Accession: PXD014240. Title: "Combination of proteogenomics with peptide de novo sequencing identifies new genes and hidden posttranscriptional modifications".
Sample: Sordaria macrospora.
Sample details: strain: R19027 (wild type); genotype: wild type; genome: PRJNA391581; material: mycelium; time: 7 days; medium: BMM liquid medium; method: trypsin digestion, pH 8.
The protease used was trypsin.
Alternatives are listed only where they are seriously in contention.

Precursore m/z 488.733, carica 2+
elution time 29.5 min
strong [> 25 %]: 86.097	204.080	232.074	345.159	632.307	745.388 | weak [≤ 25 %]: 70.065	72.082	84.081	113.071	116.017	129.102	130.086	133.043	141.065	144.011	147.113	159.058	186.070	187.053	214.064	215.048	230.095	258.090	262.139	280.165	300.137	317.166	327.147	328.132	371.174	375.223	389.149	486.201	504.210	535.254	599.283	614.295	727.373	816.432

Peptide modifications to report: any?
Yes. To report: carbamidomethylation on C1 and carbamidomethylation on C5.

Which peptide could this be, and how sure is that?
#1 C[+57.0215]ALPC[+57.0215]IDK (high)

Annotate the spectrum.
70.065 (immonium P); 84.081 (immonium K-NH3); 86.097 (immonium L/I); 129.102 (y1-H2O); 130.086 (y1-NH3); 133.043 (a1); 147.113 (y1); 204.080 (a2); 214.064 (b2-H2O); 230.095 (int PC[+57.0215]-CO); 232.074 (b2); 258.090 (int PC[+57.0215]); 262.139 (y2); 317.166 (a3); 327.147 (b3-H2O); 345.159 (b3); 371.174 (int LPC[+57.0215]); 375.223 (y3); 389.149 (int C[+57.0215]ID); 486.201 (int PC[+57.0215]ID); 535.254 (y4); 614.295 (y5-H2O); 632.307 (y5); 727.373 (y6-H2O); 745.388 (y6); 816.432 (y7)